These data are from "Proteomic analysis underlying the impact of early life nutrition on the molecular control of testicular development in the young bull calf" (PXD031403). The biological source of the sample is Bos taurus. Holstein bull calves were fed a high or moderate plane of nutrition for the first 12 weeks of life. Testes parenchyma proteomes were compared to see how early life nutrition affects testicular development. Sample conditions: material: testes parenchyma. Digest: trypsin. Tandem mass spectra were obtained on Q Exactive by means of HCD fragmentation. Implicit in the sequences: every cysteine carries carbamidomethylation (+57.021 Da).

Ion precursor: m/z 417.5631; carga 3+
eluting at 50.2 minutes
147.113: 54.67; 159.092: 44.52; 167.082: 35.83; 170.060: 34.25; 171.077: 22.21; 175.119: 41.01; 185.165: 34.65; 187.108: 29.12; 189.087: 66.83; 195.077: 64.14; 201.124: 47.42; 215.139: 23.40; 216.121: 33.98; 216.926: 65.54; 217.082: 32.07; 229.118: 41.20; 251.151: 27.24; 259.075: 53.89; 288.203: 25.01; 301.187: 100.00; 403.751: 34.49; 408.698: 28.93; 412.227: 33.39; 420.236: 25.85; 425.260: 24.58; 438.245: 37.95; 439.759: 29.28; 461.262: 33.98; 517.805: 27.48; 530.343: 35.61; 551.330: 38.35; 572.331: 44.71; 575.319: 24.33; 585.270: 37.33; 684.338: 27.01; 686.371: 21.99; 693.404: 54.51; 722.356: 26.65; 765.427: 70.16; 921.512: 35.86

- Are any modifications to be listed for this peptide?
  None.

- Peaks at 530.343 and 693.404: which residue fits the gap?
  It works out to 163.061, which fits tyrosine (Y) (residue mass 163.063).

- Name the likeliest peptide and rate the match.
  SEIDLYNIRK, 99%

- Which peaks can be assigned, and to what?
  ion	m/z
y1	147.113
a2	189.087
b2	217.082
y6^2+	403.751
y7^2+	461.262
y8^2+	517.805
y4	530.343
y5	693.404
y7	921.512
Another precursor seems to contribute: QM(+15.99)VIDVLHPGK, 3+, precursor 418.23. Ions: y3 301.187, y4 438.245, y5 551.330, y7 765.427